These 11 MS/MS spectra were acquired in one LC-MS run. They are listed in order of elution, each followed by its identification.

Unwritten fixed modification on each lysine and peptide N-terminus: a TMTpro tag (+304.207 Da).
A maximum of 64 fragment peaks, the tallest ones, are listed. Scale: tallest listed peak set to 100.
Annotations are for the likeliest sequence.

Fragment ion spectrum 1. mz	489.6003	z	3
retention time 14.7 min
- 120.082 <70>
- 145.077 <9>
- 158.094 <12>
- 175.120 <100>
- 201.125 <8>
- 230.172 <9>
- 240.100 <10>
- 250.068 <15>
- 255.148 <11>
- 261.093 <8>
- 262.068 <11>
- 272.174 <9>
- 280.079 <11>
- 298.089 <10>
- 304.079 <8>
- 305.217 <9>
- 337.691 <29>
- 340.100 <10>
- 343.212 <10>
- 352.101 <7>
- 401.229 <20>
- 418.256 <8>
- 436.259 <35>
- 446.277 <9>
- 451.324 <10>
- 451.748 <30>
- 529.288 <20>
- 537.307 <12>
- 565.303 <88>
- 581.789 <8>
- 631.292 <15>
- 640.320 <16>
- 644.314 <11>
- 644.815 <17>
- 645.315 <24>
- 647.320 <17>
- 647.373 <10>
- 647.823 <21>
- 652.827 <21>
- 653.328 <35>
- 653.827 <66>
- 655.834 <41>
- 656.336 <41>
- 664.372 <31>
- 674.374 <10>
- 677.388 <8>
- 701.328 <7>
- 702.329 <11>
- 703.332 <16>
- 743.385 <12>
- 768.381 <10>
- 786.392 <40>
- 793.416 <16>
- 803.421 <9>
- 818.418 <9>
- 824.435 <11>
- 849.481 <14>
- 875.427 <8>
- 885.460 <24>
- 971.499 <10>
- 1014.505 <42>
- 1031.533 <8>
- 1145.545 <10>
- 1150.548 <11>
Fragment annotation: 175.12 y1 +R, 418.26 y3 +SR, 674.37 y5 +QQ, 337.69 y5++, 803.42 y6 +E, 451.75 y7++ +V, 1031.53 y8 +E, 436.26 b1 +M, 565.30 b2 +E, 664.37 b3 +V, 793.42 b4 +E, 158.09 y1-NH3, 401.23 y3-NH3, 529.29 y4-NH3, 786.39 y6-NH3, 885.46 y7-NH3, 1014.51 y8-NH3, 537.31 a2, 305.22 whole tag
Proposed peptides:
#1 MEVEQQSRR (secure)
Error: +10.8 ppm | Matched intensity: 43% | Neutral mass: 1465.779 Da

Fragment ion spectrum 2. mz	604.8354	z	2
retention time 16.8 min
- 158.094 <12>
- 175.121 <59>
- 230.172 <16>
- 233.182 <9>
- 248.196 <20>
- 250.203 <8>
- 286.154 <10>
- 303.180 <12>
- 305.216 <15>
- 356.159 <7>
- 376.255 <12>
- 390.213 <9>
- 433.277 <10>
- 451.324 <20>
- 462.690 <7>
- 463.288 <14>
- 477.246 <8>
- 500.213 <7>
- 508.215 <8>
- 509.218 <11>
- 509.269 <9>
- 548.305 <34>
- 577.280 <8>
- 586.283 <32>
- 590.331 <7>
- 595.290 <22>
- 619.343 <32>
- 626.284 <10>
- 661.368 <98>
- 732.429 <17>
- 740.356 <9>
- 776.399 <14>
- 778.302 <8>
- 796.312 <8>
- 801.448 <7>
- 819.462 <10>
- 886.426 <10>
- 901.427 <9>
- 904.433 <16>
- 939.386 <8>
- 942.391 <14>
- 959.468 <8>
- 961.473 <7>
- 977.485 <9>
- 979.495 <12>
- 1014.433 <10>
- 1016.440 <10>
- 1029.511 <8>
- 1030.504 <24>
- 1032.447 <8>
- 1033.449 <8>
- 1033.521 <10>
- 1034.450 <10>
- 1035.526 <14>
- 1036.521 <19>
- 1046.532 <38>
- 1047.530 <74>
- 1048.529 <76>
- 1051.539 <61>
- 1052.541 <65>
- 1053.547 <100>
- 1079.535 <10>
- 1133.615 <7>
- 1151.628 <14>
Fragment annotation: 175.12 y1 +R, 303.18 y2 +Q, 390.21 y3 +S, 477.25 y4 +S, 590.33 y5 +L, 661.37 y6 +A, 776.40 y7 +D, 433.28 b1 +Q, 548.31 b2 +D, 619.34 b3 +A, 732.43 b4 +L, 819.46 b5 +S, 158.09 y1-NH3, 286.15 y2-NH3, 801.45 b5-H2O, 305.22 whole tag
Proposed peptides:
#1 QDALSSQR (secure)
Error: +6.7 ppm | Matched intensity: 28% | Neutral mass: 1207.656 Da

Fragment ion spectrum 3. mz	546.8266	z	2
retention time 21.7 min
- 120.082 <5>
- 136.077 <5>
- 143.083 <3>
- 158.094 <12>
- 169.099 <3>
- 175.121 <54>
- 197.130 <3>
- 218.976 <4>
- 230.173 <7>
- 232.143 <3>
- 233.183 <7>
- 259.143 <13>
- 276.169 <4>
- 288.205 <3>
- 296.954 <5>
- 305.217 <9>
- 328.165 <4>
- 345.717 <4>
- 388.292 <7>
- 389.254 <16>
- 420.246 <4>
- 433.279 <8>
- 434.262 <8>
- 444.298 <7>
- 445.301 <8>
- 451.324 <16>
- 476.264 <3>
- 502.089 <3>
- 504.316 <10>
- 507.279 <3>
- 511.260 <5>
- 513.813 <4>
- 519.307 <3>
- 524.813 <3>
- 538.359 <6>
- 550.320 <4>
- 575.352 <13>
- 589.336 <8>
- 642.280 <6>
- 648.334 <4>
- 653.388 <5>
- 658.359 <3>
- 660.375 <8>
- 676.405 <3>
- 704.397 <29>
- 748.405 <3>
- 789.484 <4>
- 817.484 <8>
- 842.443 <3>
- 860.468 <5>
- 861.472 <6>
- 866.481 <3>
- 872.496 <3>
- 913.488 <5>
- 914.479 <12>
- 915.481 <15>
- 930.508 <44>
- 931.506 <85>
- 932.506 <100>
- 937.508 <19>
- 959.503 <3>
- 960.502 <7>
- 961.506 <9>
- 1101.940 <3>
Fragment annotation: 175.12 y1 +R, 276.17 y2 +T, 389.25 y3 +L, 589.34 y5 +AE, 660.38 y6 +A, 433.28 b1 +Q, 504.32 b2 +A, 575.35 b3 +A, 704.40 b4 +E, 817.48 b5 +L, 158.09 y1-NH3, 259.14 y2-NH3, 676.41 a4, 789.48 a5, 305.22 whole tag
Proposed peptides:
#1 QAAELTR (secure)
Error: +11.6 ppm | Matched intensity: 29% | Neutral mass: 1091.639 Da

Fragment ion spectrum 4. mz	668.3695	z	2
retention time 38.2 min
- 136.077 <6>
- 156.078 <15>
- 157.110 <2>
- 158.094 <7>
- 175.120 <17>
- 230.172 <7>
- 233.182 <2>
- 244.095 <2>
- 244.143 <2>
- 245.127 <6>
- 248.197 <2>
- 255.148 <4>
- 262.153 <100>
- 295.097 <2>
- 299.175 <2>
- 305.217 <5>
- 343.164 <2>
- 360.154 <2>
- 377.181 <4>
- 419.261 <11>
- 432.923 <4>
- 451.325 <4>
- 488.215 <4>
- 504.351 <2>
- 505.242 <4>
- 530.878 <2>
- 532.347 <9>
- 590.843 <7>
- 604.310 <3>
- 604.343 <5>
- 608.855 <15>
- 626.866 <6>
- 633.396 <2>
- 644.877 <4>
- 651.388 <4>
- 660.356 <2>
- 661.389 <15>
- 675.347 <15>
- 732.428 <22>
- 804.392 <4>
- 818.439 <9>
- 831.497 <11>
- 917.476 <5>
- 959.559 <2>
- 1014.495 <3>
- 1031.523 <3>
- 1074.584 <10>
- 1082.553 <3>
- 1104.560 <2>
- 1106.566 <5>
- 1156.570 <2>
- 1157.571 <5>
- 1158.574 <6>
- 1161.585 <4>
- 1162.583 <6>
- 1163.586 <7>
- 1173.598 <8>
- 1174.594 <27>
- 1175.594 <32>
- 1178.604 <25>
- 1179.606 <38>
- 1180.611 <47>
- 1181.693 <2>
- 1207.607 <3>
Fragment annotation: 175.12 y1 +R, 262.15 y2 +S, 377.18 y3 +D, 505.24 y4 +Q, 604.31 y5 +V, 675.35 y6 +A, 804.39 y7 +E, 917.48 y8 +L, 419.26 b1 +N, 532.35 b2 +L, 661.39 b3 +E, 732.43 b4 +A, 831.50 b5 +V, 959.56 b6 +Q, 1074.58 b7 +D, 157.11 y1-H2O, 158.09 y1-NH3, 244.14 y2-H2O, 245.13 y2-NH3, 360.15 y3-NH3, 488.22 y4-NH3, 504.35 a2, 633.40 a3, 244.10 int. QD, 299.18 int. AVQ, 343.16 int. VQD, 305.22 whole tag
Proposed peptides:
#1 NLEAVQDSR (secure)
Error: +9.7 ppm | Matched intensity: 45% | Neutral mass: 1334.724 Da

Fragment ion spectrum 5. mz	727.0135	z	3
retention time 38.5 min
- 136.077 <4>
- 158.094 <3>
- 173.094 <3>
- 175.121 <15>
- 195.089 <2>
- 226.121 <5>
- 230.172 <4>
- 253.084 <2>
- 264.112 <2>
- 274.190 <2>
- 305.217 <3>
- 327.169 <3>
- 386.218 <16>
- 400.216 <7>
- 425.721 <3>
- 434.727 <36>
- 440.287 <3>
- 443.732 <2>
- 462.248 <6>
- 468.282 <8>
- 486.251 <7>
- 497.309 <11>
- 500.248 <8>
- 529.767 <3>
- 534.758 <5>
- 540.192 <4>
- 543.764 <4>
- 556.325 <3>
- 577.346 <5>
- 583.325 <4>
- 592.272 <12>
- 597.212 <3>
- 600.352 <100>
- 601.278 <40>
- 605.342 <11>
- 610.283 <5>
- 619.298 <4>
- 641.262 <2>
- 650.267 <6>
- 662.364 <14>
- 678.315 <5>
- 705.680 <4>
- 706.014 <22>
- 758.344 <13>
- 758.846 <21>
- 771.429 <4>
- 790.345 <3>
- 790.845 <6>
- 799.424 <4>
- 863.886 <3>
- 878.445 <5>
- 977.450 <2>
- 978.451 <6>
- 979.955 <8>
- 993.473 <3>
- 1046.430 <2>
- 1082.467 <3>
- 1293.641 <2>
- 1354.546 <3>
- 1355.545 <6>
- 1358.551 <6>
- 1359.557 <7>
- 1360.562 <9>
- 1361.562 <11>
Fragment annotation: 175.12 y1 +R, 274.19 y2 +V, 600.35 y5 +PQT, 878.45 y7 +YD, 993.47 y8 +D, 790.35 b10++, 158.09 y1-NH3, 583.33 y5-NH3, 705.68 precursor-CH4SO+++, 327.17 int. PQT, 136.08 imm Y, 305.22 whole tag
Proposed peptides:
#1 M[+15.9949]YGRDNEDYDPQTVR (probable)
Error: +9.8 ppm | Matched intensity: 28% | Neutral mass: 2178.019 Da

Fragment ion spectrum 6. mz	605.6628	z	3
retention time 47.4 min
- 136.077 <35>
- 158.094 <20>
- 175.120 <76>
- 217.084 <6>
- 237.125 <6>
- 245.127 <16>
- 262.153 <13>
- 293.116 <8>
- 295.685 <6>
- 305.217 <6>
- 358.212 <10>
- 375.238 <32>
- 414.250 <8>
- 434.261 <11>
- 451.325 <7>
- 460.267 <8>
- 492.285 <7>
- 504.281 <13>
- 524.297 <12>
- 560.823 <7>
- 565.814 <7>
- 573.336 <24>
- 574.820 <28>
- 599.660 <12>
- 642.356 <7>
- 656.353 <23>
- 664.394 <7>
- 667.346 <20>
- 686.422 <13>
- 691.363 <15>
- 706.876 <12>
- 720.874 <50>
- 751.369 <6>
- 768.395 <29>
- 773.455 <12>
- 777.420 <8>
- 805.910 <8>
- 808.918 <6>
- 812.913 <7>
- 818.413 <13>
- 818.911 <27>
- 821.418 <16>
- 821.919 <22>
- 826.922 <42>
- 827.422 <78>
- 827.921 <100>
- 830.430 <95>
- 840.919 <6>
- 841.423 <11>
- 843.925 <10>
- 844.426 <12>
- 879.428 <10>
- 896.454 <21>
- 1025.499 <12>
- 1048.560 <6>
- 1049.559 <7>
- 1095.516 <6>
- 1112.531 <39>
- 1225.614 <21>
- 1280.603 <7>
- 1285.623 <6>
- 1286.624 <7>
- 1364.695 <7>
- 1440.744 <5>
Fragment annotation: 175.12 y1 +R, 262.15 y2 +S, 375.24 y3 +I, 524.30 y8++, 574.82 y9++ +T, 667.35 b3 +M[+15.9949]SQ, 768.40 b4 +T, 1440.74 b9, 720.87 b9++, 777.42 b10++ +I, 158.09 y1-NH3, 245.13 y2-NH3, 358.21 y3-NH3, 565.81 y9-H2O++, 751.37 b4-NH3, 599.66 precursor-H2O+++, 305.22 whole tag
Proposed peptides:
#1 M[+15.9949]SQTHFQLFISR (probable)
Error: +10.8 ppm | Matched intensity: 29% | Neutral mass: 1813.967 Da

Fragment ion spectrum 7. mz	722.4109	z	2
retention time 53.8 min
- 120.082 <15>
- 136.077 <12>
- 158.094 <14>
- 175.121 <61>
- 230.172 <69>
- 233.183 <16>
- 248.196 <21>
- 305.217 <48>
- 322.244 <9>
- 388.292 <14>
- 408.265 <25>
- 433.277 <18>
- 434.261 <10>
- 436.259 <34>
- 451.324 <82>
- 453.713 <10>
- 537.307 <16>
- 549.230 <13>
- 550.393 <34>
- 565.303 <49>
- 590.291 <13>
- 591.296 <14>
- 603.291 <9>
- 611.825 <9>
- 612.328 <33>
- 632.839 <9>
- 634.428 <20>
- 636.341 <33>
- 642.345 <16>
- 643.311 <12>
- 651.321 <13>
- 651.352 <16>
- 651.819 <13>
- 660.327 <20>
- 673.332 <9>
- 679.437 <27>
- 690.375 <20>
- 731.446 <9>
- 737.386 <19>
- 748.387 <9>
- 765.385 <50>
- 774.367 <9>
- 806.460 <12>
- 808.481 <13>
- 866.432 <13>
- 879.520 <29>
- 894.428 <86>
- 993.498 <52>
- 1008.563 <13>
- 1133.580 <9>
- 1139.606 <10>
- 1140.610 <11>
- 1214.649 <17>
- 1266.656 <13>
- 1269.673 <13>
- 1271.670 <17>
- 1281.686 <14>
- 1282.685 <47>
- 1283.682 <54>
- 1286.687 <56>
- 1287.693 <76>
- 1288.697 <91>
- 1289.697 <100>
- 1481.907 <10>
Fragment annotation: 451.32 y1 +K, 550.39 y2 +V, 679.44 y3 +E, 808.48 y4 +E, 879.52 y5 +A, 1008.56 y6 +E, 436.26 b1 +M, 565.30 b2 +E, 636.34 b3 +A, 765.39 b4 +E, 894.43 b5 +E, 993.50 b6 +V, 408.27 a1, 537.31 a2, 737.39 a4, 866.43 a5, 305.22 whole tag
Proposed peptides:
#1 MEAEEVK (secure)
Error: +9.4 ppm | Matched intensity: 37% | Neutral mass: 1442.807 Da

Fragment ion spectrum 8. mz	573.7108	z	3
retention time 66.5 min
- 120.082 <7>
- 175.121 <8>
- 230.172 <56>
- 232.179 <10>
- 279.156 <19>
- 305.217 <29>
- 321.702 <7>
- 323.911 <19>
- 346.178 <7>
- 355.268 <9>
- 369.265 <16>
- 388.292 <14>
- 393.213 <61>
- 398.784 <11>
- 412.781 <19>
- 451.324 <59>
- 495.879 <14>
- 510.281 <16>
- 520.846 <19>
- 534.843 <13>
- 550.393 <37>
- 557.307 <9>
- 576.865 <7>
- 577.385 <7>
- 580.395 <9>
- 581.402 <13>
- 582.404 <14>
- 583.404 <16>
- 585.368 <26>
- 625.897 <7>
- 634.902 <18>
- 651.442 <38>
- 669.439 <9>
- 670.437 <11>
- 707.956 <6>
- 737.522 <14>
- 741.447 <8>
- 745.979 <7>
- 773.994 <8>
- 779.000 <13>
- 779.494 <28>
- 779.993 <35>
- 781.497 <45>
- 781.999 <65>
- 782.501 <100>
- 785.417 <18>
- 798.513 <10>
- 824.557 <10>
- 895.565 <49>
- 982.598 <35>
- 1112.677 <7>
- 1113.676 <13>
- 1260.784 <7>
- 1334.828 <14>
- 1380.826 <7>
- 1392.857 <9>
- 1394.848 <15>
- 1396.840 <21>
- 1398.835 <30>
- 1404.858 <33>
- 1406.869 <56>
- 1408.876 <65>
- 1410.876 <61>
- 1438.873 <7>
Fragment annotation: 451.32 y1 +K, 550.39 y2 +V, 651.44 y3 +T, 798.51 y4 +F, 895.57 y5 +P, 982.60 y6 +S, 737.52 b1 +K, 369.27 b1++, 824.56 b2 +S, 412.78 b2++, 534.84 b4++ +PF, 585.37 b5++ +T, 634.90 b6++ +V, 625.90 b6-H2O++, 346.18 int. PFT, 120.08 imm F, 305.22 whole tag
Proposed peptides:
#1 KSPFTVK (secure)
Error: +11.2 ppm | Matched intensity: 28% | Neutral mass: 1718.111 Da

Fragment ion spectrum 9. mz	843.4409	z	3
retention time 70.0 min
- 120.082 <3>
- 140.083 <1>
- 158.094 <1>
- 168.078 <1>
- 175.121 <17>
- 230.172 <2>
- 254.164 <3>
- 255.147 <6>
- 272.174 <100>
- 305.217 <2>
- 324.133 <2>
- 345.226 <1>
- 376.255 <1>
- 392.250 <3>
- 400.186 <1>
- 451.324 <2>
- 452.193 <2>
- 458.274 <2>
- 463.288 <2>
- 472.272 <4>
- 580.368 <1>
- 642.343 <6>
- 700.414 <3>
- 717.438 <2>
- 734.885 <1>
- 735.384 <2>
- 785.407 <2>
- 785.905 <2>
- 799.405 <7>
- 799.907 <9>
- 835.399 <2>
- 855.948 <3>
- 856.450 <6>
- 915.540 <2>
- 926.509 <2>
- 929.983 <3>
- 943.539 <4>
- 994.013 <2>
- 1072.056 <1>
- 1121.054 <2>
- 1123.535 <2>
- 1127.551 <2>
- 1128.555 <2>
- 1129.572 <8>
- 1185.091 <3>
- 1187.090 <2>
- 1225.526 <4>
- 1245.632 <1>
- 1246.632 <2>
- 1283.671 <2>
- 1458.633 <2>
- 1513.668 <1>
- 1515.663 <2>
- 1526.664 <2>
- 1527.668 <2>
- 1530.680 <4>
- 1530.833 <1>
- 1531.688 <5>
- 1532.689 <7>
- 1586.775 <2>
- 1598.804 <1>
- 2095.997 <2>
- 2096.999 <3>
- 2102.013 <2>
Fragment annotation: 175.12 y1 +R, 272.17 y2 +P, 1245.63 y11, 376.26 b1 +A, 717.44 b4 +ARN, 943.54 b6 +PE, 472.27 b6++, 1283.67 b9 +PQD, 642.34 b9++, 734.89 b11++ +QG, 799.41 b12++ +E, 855.95 b13++ +L, 158.09 y1-NH3, 254.16 y2-H2O, 255.15 y2-NH3, 700.41 b4-NH3, 926.51 b6-NH3, 915.54 a6, 400.19 int. QGVD, 120.08 imm F, 305.22 whole tag, 735.38 b11++ M+1, 799.91 b12++ M+1, 856.45 b13++ M+1
Proposed peptides:
#1 AARNPEPQDQGELFQGVDPR (probable)
Error: +10.6 ppm | Matched intensity: 67% | Neutral mass: 2527.301 Da

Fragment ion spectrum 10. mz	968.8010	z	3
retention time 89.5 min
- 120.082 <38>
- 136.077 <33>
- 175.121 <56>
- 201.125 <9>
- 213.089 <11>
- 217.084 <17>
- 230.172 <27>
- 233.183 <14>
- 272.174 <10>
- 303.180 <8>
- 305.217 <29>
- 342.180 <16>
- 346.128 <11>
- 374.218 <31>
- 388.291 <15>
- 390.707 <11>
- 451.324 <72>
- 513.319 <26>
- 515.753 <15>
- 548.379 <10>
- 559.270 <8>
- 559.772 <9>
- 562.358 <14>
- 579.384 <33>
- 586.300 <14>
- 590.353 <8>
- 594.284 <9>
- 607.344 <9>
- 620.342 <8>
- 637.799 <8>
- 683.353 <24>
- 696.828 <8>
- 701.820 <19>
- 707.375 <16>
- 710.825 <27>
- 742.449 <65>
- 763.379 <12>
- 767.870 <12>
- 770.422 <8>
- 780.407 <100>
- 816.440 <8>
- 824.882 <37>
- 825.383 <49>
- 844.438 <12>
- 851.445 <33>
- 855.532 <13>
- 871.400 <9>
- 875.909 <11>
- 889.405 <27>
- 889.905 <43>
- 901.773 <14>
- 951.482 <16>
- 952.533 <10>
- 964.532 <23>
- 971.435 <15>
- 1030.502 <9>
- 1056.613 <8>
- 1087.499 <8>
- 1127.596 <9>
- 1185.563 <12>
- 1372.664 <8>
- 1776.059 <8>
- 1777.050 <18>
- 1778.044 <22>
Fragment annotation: 175.12 y1 +R, 303.18 y2 +Q, 374.22 y3 +A, 586.30 y5 +PD, 683.35 y6 +P, 342.18 y6++, 780.41 y7 +P, 390.71 y7++, 851.45 y8 +A, 964.53 y9 +L, 1127.60 y10 +Y, 620.34 b2 +WE, 707.38 b3 +S, 844.44 b4 +H, 1030.50 b6 +GE, 515.75 b6++, 559.27 b7++ +S, 710.83 b10++ +SSE, 824.88 b12++ +LD, 889.41 b13++ +E, 763.38 y7-NH3, 701.82 b10-H2O++, 816.44 a4, 213.09 int. PD, 217.08 int. ES, 136.08 imm Y, 305.22 whole tag, 559.77 b7++ M+1, 825.38 b12++ M+1, 889.91 b13++ M+1
Proposed peptides:
#1 WESHGESSSELDEYLAPPPDAQR (secure)
Error: +9.5 ppm | Matched intensity: 55% | Neutral mass: 2903.381 Da

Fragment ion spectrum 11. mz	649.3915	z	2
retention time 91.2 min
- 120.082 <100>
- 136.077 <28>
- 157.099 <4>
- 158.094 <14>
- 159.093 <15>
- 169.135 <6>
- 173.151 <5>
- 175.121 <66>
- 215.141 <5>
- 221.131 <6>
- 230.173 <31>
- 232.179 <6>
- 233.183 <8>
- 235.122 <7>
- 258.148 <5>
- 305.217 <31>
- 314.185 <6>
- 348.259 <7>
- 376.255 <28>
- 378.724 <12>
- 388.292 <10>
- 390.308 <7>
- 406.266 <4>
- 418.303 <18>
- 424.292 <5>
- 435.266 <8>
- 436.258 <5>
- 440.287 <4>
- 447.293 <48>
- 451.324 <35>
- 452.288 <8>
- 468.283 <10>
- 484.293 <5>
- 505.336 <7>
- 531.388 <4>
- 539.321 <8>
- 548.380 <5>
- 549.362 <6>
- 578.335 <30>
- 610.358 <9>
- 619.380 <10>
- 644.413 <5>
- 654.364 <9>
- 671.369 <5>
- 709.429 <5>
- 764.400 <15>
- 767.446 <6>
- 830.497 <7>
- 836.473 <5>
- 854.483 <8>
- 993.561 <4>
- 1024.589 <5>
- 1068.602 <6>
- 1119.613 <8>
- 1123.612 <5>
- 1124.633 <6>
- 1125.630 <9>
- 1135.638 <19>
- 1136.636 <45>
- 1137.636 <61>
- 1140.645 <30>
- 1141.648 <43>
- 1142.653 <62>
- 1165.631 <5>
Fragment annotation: 175.12 y1 +R, 644.41 y6, 830.50 y7 +W, 468.28 b1 +Y, 654.36 b2 +W, 767.45 b3 +L, 854.48 b4 +S, 1024.59 b6 +LG, 158.09 y1-NH3, 314.19 y3-NH3, 836.47 b4-H2O, 440.29 a1, 136.08 imm Y, 159.09 imm W, 305.22 whole tag
Proposed peptides:
#1 YWLSLGVR (secure)
Error: +13.1 ppm | Matched intensity: 22% | Neutral mass: 1296.768 Da

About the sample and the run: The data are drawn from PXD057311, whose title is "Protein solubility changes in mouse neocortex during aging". The sample comes from Mus musculus. Recorded for this sample: run type: fraction series; material: neocortex; fraction: basic pH fraction 42. Digestion enzyme: trypsin. Setup: Orbitrap Exploris 480, HCD.